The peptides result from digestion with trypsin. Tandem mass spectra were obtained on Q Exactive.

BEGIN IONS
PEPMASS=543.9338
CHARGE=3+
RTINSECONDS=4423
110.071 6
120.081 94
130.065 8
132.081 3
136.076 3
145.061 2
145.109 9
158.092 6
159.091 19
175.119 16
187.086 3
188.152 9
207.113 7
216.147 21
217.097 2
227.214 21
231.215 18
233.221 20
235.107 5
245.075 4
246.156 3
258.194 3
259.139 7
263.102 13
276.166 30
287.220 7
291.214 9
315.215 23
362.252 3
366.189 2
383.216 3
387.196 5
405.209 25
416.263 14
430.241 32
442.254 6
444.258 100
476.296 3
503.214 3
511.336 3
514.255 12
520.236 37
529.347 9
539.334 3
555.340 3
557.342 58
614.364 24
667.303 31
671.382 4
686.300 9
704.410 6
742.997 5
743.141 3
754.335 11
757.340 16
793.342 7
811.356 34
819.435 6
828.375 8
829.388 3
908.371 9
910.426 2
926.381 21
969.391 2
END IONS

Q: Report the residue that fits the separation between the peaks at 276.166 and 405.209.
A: The step is 129.043; glutamate (E) has residue mass 129.043 and matches it.

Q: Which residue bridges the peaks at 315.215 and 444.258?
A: Taking the difference yields 129.043, in agreement with glutamate (E), residue mass 129.043.

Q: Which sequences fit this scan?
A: (itraq4)-AVELFDGSFDETR
Confidence: 0.99

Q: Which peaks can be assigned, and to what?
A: 120.081 = F immonium; 145.061 = int(GS); 145.109 = tag ion; 158.092 = y1-NH3; 175.119 = y1; 188.152 = a1; 207.113 = int(SF-CO); 216.147 = b1; 217.097 = int(SF-H2O); 235.107 = int(SF); 245.075 = int(DE); 259.139 = y2-NH3; 263.102 = int(FD); 276.166 = y2; 287.220 = a2; 315.215 = b2; 387.196 = y3-H2O; 405.209 = y3; 416.263 = a3; 444.258 = b3; 503.214 = y4-NH3; 520.236 = y4; 529.347 = a4; 539.334 = b4-H2O; 557.342 = b4; 667.303 = y5; 704.410 = b5; 754.335 = y6; 793.342 = y7-H2O; 811.356 = y7; 819.435 = b6; 908.371 = y8-H2O; 926.381 = y8

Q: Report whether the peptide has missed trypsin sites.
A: No.

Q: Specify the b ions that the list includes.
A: b1, b2, b3, b4, b5 and b6.

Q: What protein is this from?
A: Oxidoreductase (ESCNG_280016, A0AB74EQ77), residues 144 to 156; number of other genes with the same peptide: 1.

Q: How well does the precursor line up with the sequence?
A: Calc. m/z 543.9341, error -0.5 ppm.